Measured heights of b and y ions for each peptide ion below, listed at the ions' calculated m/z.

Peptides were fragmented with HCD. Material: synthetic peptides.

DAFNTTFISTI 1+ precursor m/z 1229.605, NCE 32
132.10 [4%] = y1
187.07 [22%] = b2
233.15 [5%] = y2
320.18 [15%] = y3
334.14 [84%] = b3
433.27 [4%] = y4
448.18 [76%] = b4
549.23 [100%] = b5
580.33 [7%] = y5
650.28 [56%] = b6
797.35 [51%] = b7
910.43 [16%] = b8

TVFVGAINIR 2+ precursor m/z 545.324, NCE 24
175.12 [3%] = y1
201.12 [59%] = b2
348.19 [36%] = b3
402.25 [5%] = y3
445.27 [27%] = y8^2+
447.26 [7%] = b4
515.33 [10%] = y4
586.37 [11%] = y5
643.39 [100%] = y6
742.46 [42%] = y7
889.53 [95%] = y8

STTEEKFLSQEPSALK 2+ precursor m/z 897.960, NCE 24
515.32 [100%] = y5
548.22 [25%] = b5
644.36 [25%] = y6
803.92 [50%] = y14^2+
823.38 [50%] = b7
859.45 [100%] = y8
936.47 [50%] = b8
972.54 [50%] = y9
1119.60 [100%] = y10
1247.70 [25%] = y11
1280.60 [50%] = b11

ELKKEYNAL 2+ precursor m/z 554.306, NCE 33
132.10 [100%] = y1
203.14 [89%] = y2
243.13 [17%] = b2
317.18 [10%] = y3
433.24 [12%] = y7^2+
453.24 [6%] = b7^2+
480.25 [35%] = y4
488.76 [42%] = b8^2+
489.78 [23%] = y8^2+
499.32 [9%] = b4
628.37 [21%] = b5
737.38 [49%] = y6
791.43 [30%] = b6
865.48 [77%] = y7
905.47 [17%] = b7
976.51 [25%] = b8

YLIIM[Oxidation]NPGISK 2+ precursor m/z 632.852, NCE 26
147.11 [5%] = y1
234.14 [22%] = y2
277.15 [100%] = b2
347.23 [4%] = y3
381.69 [1%] = y7^2+
390.24 [27%] = b3
404.25 [2%] = y4
438.24 [9%] = y8^2+
494.78 [40%] = y9^2+
501.30 [24%] = y5
503.32 [4%] = b4
551.32 [9%] = y10^2+
615.35 [19%] = y6
650.36 [4%] = b5
762.38 [52%] = y7
764.40 [4%] = b6
875.47 [80%] = y8
918.48 [2%] = b8
988.55 [81%] = y9
1031.56 [5%] = b9
1101.63 [5%] = y10
1118.59 [1%] = b10

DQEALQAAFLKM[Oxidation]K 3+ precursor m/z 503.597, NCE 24
147.11 [2%] = y1
244.09 [35%] = b2
294.15 [2%] = y2
341.70 [2%] = y5^2+
373.14 [6%] = b3
377.22 [2%] = y6^2+
412.74 [7%] = y7^2+
422.24 [3%] = y3
444.17 [3%] = b4
476.77 [14%] = y8^2+
533.31 [27%] = y9^2+
535.33 [3%] = y4
568.83 [46%] = y10^2+
633.35 [100%] = y11^2+
682.40 [6%] = y5
753.43 [4%] = y6
824.47 [6%] = y7
952.53 [2%] = y8

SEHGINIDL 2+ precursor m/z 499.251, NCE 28
132.10 [47%] = y1
247.13 [62%] = y2
319.65 [7%] = b6^2+
354.14 [10%] = b3
360.21 [2%] = y3
376.19 [7%] = b7^2+
411.16 [13%] = b4
433.70 [17%] = b8^2+
524.25 [25%] = b5
638.29 [100%] = b6
751.37 [67%] = b7
866.40 [72%] = b8

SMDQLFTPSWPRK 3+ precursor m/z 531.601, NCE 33
147.11 [2%] = y1
219.08 [18%] = b2
334.11 [8%] = b3
385.72 [41%] = y6^2+
400.27 [23%] = y3
436.24 [11%] = y7^2+
462.17 [6%] = b4
509.78 [7%] = y8^2+
566.32 [8%] = y9^2+
575.25 [5%] = b5
586.35 [11%] = y4
630.35 [3%] = y10^2+
673.38 [15%] = y5
687.86 [11%] = y11^2+
770.43 [100%] = y6
871.48 [39%] = y7
1018.55 [31%] = y8
1131.63 [9%] = y9

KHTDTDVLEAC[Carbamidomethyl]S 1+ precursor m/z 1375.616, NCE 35
266.08 [9%] = y2
266.16 [69%] = b2
337.12 [6%] = y3
367.21 [26%] = b3
466.16 [2%] = y4
482.24 [43%] = b4
579.24 [8%] = y5
583.28 [20%] = b5
678.31 [3%] = y6
698.31 [91%] = b6
797.38 [100%] = b7
894.39 [2%] = y8
910.46 [79%] = b8
1039.51 [78%] = b9
1110.54 [54%] = b10
1247.52 [22%] = y11
1270.57 [22%] = b11